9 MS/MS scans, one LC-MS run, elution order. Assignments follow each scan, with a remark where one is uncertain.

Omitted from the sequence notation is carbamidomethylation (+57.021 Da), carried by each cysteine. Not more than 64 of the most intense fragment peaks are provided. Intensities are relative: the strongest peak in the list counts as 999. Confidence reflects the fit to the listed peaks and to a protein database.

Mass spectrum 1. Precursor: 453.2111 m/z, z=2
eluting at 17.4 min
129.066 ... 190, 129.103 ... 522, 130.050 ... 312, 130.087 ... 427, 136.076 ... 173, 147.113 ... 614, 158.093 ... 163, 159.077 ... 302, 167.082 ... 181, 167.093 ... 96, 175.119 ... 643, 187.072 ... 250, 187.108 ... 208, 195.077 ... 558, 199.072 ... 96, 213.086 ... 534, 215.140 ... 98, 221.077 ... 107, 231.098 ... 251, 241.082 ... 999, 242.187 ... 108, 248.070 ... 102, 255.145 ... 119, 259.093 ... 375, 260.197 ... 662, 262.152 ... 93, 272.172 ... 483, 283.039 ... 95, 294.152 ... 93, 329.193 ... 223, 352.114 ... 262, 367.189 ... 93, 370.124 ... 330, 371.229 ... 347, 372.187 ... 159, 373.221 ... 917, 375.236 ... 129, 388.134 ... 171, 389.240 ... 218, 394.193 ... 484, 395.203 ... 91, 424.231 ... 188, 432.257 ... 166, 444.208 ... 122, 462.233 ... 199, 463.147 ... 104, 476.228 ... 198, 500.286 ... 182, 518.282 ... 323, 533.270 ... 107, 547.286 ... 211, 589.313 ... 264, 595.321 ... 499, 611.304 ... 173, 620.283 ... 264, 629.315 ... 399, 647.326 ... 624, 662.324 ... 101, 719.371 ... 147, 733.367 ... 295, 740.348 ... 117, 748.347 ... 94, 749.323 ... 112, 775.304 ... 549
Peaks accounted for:
- 241.08: b2-H2O
- 260.20: y2
- 647.33: y5
- 147.11: y1
- 129.10: y1-H2O
- 130.09: y1-NH3
- 629.32: y5-H2O
- 259.09: b2
- 371.23: y3-H2O
- 370.12: b3-H2O
- 518.28: y4
- 231.10: a2
- 389.24: y3
- 388.13: b3
- 444.21: precursor-H2O++
- 242.19: y2-H2O
Possible sequences: {"EEEEQ(+0.98)LK": "98%"}
Molecular formula: C37H60N8O18
Error: +5.6 ppm
Bond coverage: 5 of 6
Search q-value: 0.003
Measured neutral mass: 904.408 Da

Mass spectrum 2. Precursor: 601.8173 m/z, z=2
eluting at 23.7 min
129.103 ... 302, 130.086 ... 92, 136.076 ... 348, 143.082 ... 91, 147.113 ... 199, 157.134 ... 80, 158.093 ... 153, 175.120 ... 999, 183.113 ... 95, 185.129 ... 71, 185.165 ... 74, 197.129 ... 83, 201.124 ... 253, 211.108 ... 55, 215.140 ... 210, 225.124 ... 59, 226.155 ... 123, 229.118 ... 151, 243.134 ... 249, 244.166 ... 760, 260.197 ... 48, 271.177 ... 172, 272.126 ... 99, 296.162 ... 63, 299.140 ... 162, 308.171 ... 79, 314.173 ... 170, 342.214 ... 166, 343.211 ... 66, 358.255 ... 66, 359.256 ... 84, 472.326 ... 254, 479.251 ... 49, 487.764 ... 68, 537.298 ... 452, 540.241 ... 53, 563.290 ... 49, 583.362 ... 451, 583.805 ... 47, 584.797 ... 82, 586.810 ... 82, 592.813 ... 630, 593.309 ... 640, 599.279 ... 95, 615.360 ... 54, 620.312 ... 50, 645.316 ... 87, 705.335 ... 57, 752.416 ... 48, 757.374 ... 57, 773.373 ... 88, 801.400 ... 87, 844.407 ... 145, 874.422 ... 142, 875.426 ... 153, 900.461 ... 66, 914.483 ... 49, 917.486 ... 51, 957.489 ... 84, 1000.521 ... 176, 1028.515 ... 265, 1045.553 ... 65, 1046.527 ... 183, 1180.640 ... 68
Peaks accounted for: no assignments
Possible sequences: no confident match
Measured neutral mass: 1201.620 Da

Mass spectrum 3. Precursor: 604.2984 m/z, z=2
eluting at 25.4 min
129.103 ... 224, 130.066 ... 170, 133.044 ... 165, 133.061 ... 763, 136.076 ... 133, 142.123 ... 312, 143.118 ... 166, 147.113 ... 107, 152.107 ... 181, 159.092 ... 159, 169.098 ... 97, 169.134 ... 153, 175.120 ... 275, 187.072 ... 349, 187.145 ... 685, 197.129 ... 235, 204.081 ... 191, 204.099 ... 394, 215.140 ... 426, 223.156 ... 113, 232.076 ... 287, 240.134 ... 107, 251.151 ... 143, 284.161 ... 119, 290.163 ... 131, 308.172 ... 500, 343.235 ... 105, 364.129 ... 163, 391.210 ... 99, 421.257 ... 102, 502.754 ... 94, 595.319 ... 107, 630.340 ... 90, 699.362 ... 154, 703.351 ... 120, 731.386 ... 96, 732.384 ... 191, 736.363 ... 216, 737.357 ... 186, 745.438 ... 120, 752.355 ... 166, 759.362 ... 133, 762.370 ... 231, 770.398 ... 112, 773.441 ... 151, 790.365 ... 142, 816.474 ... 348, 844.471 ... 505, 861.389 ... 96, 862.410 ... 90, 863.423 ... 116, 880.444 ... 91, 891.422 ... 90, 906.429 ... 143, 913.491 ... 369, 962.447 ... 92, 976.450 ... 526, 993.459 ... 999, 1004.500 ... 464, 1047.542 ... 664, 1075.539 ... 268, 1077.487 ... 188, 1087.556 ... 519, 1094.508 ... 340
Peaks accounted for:
- 993.46: y9
- 133.06: y1
- 187.15: a2
- 1047.54: a10
- 844.47: b8
- 1004.50: b9
- 215.14: b2
- 204.10: y2
- 187.07: y2-NH3
- 816.47: a8
- 1094.51: y10
- 232.08: internal-AC
- 1075.54: b10
- 197.13: b2-H2O
- 204.08: internal-AC-CO
- 1077.49: y10-NH3
- 133.04: Imm-C(cam)
- 364.13: y3
- 773.44: b7
- 906.43: y8
- 759.36: y7
- 745.44: a7
- 284.16: b3-H2O
- 240.13: internal-PAA
- 391.21: internal-SFR
- 169.10: internal-PA
- 502.75: b9++
Possible sequences: {"LTSFRPAACAN": "99%"}
Molecular formula: C51H82N16O16S
Error: +0.6 ppm
Bond coverage: 8 of 10
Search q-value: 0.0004
Measured neutral mass: 1206.582 Da

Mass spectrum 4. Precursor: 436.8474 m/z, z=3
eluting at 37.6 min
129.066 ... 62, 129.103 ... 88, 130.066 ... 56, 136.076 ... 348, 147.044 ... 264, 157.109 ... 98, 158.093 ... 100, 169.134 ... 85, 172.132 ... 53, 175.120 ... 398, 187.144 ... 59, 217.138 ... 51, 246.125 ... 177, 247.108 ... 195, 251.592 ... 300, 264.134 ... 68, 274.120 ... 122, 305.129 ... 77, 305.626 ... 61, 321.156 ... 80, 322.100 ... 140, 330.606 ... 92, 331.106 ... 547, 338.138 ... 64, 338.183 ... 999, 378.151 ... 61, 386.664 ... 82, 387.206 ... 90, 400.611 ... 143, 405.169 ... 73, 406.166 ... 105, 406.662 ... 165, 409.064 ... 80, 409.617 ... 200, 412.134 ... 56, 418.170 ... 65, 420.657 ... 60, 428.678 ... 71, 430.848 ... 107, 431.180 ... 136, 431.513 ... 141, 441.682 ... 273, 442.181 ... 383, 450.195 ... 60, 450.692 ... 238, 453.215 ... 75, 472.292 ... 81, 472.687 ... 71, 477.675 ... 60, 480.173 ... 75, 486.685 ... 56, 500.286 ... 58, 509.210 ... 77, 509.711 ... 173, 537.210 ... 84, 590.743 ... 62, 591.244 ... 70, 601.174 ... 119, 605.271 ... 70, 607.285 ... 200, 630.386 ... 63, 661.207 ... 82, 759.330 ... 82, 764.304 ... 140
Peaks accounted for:
- 338.18: y2
- 175.12: y1
- 136.08: Imm-Y
- 431.51: precursor-NH3+++ isotope
- 431.18: precursor-NH3+++
- 274.12: b2-H2O
- 430.85: precursor-H2O+++
- 158.09: y1-NH3
- 157.11: y1-H2O
- 330.61: y5++
- 387.21: b3-H2O
- 321.16: y2-NH3
- 509.21: y8++
- 591.24: y9++ isotope
- 264.13: a2
- 590.74: y9++
- 500.29: b4-H2O
Possible sequences: {"QYLLMPGDYR, carrying an iron(III) ion in place of three protons (+52.911 Da) at an undetermined site": "90%"}
Measured neutral mass: 1307.520 Da

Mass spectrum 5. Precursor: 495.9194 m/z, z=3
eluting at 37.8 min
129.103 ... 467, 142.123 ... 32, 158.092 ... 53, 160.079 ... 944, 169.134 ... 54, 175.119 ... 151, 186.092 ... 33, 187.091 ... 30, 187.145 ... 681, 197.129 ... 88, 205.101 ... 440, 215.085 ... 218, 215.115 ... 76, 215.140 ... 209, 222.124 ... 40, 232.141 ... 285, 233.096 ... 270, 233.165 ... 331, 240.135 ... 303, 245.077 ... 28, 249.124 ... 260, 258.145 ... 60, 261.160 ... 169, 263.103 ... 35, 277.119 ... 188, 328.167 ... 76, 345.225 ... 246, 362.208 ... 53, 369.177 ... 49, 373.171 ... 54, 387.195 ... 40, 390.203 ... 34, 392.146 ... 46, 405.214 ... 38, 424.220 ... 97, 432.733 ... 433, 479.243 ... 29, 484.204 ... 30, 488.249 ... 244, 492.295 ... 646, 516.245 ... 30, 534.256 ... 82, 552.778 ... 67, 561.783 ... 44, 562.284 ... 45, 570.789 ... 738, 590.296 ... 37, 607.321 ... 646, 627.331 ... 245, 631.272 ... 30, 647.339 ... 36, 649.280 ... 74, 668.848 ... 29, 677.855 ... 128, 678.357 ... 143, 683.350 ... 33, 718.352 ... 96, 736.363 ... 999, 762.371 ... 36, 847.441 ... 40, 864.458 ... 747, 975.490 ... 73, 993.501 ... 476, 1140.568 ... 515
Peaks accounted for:
- 736.36: y6
- 864.46: y7
- 570.79: y9++
- 187.15: internal-TI-CO
- 492.30: y4
- 607.32: y5
- 1140.57: y9
- 993.50: y8
- 205.10: a2
- 432.73: y7++
- 233.17: internal-IF-CO
- 240.14: internal-EK-H2O
- 232.14: y2
- 233.10: b2
- 249.12: internal-FE-CO
- 345.23: y3
- 627.33: y10++
- 488.25: y8-H2O++
- 215.09: b2-H2O
- 215.14: internal-TI
- 277.12: internal-FE
- 261.16: internal-IF
- 175.12: y1
- 678.36: y11++ isotope
- 677.86: y11++
- 424.22: y7-NH3++
- 718.35: y6-H2O
- 197.13: internal-TI-H2O
- 534.26: internal-FEKE
- 215.12: y2-NH3
- 328.17: b3-H2O
- 975.49: y8-H2O
- 258.15: internal-EK
- 373.17: internal-KEN(+0.98)
- 158.09: y1-NH3
- 362.21: internal-TIF
- 392.15: internal-EN(+0.98)F
- 562.28: y9-H2O++ isotope
- 561.78: y9-H2O++
- 405.21: internal-FEK
- 590.30: y5-NH3
- 263.10: internal-N(+0.98)F
- 390.20: internal-IFE
- 668.85: y11-H2O++
- 245.08: internal-EN(+0.98)
Possible sequences: {"MTIFEKEN(+0.98)FIGR": "99%"}
Molecular formula: C67H104N16O20S
Error: +2.0 ppm
Bond coverage: 11 of 11
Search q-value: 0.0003
Measured neutral mass: 1484.736 Da

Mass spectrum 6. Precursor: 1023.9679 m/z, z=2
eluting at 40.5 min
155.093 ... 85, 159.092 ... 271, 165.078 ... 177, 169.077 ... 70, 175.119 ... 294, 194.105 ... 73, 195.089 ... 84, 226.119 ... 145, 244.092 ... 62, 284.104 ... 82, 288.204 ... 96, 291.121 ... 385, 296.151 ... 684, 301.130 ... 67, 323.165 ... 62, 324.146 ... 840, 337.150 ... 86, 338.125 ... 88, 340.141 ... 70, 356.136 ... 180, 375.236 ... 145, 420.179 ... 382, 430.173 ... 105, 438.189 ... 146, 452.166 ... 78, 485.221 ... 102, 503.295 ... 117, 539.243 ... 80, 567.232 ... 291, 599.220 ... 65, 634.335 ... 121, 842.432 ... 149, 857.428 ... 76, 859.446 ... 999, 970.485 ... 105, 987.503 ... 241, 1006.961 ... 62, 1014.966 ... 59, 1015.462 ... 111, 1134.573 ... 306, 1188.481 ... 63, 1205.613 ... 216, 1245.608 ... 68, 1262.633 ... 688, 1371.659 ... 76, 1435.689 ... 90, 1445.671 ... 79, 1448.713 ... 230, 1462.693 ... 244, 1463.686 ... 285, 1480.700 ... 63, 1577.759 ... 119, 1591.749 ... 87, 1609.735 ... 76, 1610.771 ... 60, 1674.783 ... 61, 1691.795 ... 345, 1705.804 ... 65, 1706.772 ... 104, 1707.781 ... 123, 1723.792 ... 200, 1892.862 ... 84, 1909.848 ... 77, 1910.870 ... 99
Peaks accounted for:
- 859.45: y7
- 324.15: b2
- 1262.63: y11
- 296.15: a2
- 420.18: b3-H2O
- 1134.57: y9
- 175.12: y1
- 567.23: b4
- 1463.69: y12-NH3
- 159.09: Imm-W
- 1462.69: y12-H2O
- 987.50: y8
- 1205.61: y10
- 1723.79: y14
- 438.19: b3
- 375.24: y3
- 226.12: internal-QP
- 1707.78: y14-NH3 isotope
- 634.34: y5
- 503.30: y4
- 1015.46: precursor-NH3++
- 430.17: internal-WNE
- 970.49: y8-NH3
- 1706.77: y14-NH3
- 485.22: internal-QPQM
- 288.20: y2
- 1609.74: y13
- 1245.61: y11-NH3
- 301.13: internal-WN
- 1480.70: y12
- 1188.48: b9
- 244.09: internal-NE
- 1014.97: precursor-H2O++
Possible sequences: {"HWNEW(+31.99)GAFQPQMQSLR": "85%"}
Molecular formula: C91H127N27O26S
Error: +2.3 ppm
Bond coverage: 13 of 15
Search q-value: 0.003
Measured neutral mass: 2045.921 Da

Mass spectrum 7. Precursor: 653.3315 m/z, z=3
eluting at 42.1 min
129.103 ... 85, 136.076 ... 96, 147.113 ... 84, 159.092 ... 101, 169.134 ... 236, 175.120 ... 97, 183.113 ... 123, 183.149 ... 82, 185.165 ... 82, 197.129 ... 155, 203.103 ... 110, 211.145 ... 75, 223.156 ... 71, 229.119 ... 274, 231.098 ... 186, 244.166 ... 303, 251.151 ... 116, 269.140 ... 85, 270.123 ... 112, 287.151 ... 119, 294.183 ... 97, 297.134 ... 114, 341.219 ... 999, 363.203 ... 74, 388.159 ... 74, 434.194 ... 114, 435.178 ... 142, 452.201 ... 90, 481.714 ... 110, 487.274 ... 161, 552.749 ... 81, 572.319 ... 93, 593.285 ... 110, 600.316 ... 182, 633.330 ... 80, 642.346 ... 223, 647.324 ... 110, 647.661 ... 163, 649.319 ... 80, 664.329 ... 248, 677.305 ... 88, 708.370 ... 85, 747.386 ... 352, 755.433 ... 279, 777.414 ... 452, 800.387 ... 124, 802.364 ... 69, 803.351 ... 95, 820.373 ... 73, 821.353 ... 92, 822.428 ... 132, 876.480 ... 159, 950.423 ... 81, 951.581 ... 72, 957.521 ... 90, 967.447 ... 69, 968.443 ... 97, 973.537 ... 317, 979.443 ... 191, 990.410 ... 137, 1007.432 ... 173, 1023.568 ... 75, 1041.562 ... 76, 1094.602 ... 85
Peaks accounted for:
- 341.22: y3
- 777.41: y7
- 973.54: y9
- 244.17: y2
- 664.33: y6
- 169.13: internal-PV-CO
- 647.66: precursor-NH3+++
- 487.27: y9++
- 876.48: y8
- 197.13: internal-PV
- 435.18: b3-NH3
- 822.43: y15++
- 800.39: b14-H2O++
- 287.15: a2
- 251.15: internal-HL
- 297.13: b2-H2O
- 434.19: b3-H2O
- 593.29: y5
- 647.32: precursor-H2O+++
- 159.09: Imm-W
- 821.35: b7-NH3
- 452.20: b3
- 677.31: b5-NH3
- 129.10: y1-H2O
- 147.11: y1
- 820.37: b7-H2O
- 223.16: internal-HL-CO
- 967.45: b8-H2O
Possible sequences: {"QWHLEGSFPVLATEPPK plus a sodium ion in place of a proton (+21.982 Da), site not determined": "90%"}
Measured neutral mass: 1956.973 Da

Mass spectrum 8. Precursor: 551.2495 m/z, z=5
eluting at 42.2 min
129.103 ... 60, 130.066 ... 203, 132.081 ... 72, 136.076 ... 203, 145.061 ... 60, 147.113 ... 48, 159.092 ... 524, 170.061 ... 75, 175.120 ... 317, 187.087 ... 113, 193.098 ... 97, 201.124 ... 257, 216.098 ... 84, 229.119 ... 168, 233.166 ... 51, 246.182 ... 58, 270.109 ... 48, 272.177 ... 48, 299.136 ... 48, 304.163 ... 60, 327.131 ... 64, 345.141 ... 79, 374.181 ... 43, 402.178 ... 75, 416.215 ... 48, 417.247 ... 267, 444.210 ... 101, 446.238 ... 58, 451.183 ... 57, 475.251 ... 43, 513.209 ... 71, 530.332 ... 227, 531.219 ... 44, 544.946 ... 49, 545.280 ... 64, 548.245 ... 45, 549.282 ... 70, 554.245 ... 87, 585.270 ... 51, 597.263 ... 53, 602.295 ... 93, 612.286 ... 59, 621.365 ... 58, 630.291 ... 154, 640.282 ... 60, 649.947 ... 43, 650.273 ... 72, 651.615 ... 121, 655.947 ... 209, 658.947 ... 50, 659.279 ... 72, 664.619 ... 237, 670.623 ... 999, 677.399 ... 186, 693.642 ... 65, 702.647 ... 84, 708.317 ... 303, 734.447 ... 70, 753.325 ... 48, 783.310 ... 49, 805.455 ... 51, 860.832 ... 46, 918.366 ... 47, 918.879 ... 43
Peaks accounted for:
- 670.62: y16+++
- 159.09: Imm-W
- 175.12: y1
- 708.32: y17+++
- 417.25: y3
- 201.12: a2
- 530.33: y4
- 136.08: Imm-Y
- 677.40: y5
- 229.12: b2
- 630.29: b6
- 651.62: y15+++
- 444.21: b5
- 602.30: a6
- 216.10: internal-SGA
- 345.14: internal-ESGA
- 402.18: internal-SGAW
- 304.16: y2
- 145.06: internal-SG
- 597.26: y14+++
- 805.46: y6
- 416.22: a5
Possible sequences: {"VESGAWIGYEHTSFCGQQFILER with a calcium ion in place of two protons (+37.947 Da); the site is not settled": "90%"}
Measured neutral mass: 2751.211 Da

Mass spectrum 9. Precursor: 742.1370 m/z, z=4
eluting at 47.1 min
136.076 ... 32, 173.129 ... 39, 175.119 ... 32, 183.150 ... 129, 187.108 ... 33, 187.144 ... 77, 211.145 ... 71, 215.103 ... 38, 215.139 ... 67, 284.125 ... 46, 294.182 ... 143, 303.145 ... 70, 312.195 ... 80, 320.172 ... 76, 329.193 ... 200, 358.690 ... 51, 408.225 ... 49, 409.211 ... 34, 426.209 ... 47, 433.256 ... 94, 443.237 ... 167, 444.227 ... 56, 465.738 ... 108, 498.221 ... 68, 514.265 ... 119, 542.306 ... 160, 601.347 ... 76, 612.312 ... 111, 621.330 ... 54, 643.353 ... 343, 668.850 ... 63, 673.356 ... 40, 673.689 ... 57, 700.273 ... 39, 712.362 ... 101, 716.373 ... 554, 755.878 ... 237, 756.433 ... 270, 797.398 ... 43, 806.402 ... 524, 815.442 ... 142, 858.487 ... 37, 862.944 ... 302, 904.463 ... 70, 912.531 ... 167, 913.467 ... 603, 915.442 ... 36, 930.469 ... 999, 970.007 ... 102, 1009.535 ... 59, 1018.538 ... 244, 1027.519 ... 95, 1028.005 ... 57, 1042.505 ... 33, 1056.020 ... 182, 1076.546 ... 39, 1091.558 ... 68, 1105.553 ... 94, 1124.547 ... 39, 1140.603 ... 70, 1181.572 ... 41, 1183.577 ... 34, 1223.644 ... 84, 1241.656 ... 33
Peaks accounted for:
- 930.47: b8
- 913.47: y18++
- 716.37: b6
- 806.40: y16++
- 643.35: y6
- 862.94: y17++
- 756.43: y7
- 1018.54: y20++
- 755.88: y15++
- 329.19: y3
- 1056.02: b20++
- 912.53: y9
- 443.24: y4
- 542.31: y5
- 294.18: internal-PLT-H2O
- 815.44: b7
- 183.15: internal-IP-CO
- 514.27: b9++
- 465.74: b8++
- 970.01: y19++
- 712.36: y14++
- 1027.52: b9
- 433.26: b3
- 1105.55: b21++
- 1223.64: b11-H2O
- 312.20: internal-PLT
- 187.14: internal-LT-CO
- 601.35: b5
- 320.17: b2
- 211.15: internal-IP
- 303.15: b2-NH3
- 904.46: y18-H2O++
- 1140.60: b10
- 498.22: internal-PADVD
- 215.14: internal-LT
- 668.85: y13++
- 1009.54: y20-H2O++
- 621.33: b11++
- 358.69: b6++
- 408.23: b7++
- 426.21: y4-NH3
- 284.13: internal-PAD
- 797.40: y16-H2O++
- 215.10: internal-DV
- 187.11: internal-DV-CO
- 1241.66: b11
- 136.08: Imm-Y
- 175.12: y1
Possible sequences: {"YRIPADVDPLTITSSLSSDGVLTVNGPR with a sodium ion in place of a proton (+21.982 Da) (unlocalised)": "90%"}
Measured neutral mass: 2964.519 Da

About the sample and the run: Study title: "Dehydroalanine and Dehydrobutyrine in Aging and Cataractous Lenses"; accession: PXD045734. Material from Homo sapiens was analysed. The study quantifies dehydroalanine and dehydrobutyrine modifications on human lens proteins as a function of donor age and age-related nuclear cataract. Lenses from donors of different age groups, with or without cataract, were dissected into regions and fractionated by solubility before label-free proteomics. Experimental condition: material: lens fiber cells; extract: urea-insoluble fraction. Peptides were generated by digestion with trypsin. Note that the data were acquired on Q Exactive with HCD fragmentation.